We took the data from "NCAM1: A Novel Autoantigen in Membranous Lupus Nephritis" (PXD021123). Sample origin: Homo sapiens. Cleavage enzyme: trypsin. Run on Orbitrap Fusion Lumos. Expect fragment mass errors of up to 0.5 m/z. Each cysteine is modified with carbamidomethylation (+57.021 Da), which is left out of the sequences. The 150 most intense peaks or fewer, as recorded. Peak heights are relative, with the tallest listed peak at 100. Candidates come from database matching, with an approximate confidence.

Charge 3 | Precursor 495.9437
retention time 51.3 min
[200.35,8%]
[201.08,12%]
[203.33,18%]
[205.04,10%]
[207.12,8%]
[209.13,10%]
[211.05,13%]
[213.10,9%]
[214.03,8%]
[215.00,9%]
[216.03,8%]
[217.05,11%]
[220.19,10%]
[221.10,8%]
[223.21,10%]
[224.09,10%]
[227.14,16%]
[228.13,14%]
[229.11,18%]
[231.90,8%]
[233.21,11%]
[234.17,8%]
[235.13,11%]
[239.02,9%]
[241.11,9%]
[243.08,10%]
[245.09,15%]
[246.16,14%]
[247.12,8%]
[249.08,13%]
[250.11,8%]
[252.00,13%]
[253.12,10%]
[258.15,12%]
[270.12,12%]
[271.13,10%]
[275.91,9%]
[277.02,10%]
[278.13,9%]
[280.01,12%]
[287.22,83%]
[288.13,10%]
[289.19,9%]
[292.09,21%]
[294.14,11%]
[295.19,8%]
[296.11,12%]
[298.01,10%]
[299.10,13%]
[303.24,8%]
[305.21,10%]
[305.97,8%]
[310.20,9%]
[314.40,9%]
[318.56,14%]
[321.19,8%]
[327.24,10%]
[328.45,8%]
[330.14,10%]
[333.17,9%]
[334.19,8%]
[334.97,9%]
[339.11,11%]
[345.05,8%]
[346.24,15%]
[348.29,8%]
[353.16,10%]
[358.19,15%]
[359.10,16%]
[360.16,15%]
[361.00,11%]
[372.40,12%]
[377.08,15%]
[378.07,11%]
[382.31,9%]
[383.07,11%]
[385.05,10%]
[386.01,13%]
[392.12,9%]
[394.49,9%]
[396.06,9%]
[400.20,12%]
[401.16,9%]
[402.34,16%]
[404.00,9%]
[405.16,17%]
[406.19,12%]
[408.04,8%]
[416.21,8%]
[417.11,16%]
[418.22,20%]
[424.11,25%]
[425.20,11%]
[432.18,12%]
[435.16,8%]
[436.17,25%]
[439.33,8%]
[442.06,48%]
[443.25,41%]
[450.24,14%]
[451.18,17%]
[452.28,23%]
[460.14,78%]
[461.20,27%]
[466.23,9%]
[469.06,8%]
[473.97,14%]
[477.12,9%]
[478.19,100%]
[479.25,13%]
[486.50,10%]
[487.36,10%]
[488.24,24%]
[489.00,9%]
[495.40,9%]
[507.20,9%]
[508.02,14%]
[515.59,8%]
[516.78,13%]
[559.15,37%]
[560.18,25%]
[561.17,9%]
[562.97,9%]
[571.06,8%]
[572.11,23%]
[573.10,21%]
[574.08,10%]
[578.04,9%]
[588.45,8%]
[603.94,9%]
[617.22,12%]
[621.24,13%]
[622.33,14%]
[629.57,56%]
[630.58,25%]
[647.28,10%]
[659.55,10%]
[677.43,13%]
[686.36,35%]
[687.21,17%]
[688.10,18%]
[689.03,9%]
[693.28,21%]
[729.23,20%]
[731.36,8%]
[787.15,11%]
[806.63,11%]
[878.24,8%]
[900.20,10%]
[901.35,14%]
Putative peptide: QQTNTLLNLVWR (0.70)
Fragment assignments: y(3) 460.14, y(5) 687.21, y(3)-H2O 442.06, b(2)-H2O 239.02, y(4)^2 or b(5)^2 287.22, y(3) 13C 461.20